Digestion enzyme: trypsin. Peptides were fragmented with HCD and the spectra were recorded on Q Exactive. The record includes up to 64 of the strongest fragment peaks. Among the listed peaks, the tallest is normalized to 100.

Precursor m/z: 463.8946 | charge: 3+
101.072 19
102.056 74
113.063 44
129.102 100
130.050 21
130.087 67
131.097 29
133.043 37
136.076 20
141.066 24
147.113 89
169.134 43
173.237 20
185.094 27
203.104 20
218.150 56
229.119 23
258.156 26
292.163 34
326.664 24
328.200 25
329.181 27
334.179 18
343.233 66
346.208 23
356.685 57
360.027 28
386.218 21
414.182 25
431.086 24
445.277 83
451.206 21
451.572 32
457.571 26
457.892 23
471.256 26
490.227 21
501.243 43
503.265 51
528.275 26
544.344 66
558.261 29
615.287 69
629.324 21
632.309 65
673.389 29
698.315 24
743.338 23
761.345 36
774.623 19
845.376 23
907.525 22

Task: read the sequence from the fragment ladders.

Charge 3+ and m/z 463.8946 put the neutral mass of the precursor at 1388.662 Da.

The y series goes from the C-terminus, and its starting value is water plus a proton (19.018):
y1 147.113: +128.095 = K
y3 343.233: +196.120 = a gap (could be P + V, in either order)
y4 503.265: +160.032 = C(+57.02)
y5 632.309: +129.044 = E
y6 761.345: +129.036 = E
From: last y ion; to: whole peptide (MH+); difference: 628.32 = an open gap

b ions in order from the N-terminus, measured from a proton (1.007):
b? 329.181: +328.174 = an open gap
b? 471.256: +142.075 = tentatively A + A
b? 528.275: +57.019 = G
b? 629.324: +101.049 = T

Result: <328.174><142.075>GTEEC[Carbamidomethyl]<196.120>K, incomplete where a mass is shown.

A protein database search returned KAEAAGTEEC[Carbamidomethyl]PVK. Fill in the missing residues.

Gap 328.174 -> KAE (328.175)
Gap 142.075 -> AA (142.074)
Gap 196.120 -> PV (196.121)
Total: 1388.661 Da calculated, 1388.662 Da from the precursor.

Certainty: 99%
Identified fragments:
ion	m/z
immonium E	102.056
y1-18	129.102
y1-17	130.087
immonium C(cam)	133.043
y1	147.113
b3	329.181
y3	343.233
y8-18^2+	451.206
p-18^3+	457.892
b5	471.256
y4	503.265
b6	528.275
y5-17	615.287
b7	629.324
y5	632.309
y6-18	743.338
y6	761.345
y7-17	845.376